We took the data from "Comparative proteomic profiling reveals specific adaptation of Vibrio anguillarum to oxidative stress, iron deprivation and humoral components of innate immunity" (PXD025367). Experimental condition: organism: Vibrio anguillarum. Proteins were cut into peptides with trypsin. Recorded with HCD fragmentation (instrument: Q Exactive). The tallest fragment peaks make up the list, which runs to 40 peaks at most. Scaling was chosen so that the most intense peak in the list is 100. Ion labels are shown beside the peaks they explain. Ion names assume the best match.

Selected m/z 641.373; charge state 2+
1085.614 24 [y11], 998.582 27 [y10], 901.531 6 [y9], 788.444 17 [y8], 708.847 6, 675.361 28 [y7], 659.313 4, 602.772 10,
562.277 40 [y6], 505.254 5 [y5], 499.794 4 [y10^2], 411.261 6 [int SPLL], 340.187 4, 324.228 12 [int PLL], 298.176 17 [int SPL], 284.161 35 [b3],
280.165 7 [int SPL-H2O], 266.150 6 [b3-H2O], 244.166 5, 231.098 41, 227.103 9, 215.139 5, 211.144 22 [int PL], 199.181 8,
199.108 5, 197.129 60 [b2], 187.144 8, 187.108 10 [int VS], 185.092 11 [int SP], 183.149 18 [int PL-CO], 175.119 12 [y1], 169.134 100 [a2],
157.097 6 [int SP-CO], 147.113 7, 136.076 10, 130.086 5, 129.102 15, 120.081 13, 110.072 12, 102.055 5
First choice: PVSPLLLGAGMAR [confident]
Modifications: none
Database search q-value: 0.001
Measured neutral mass: 1280.731 Da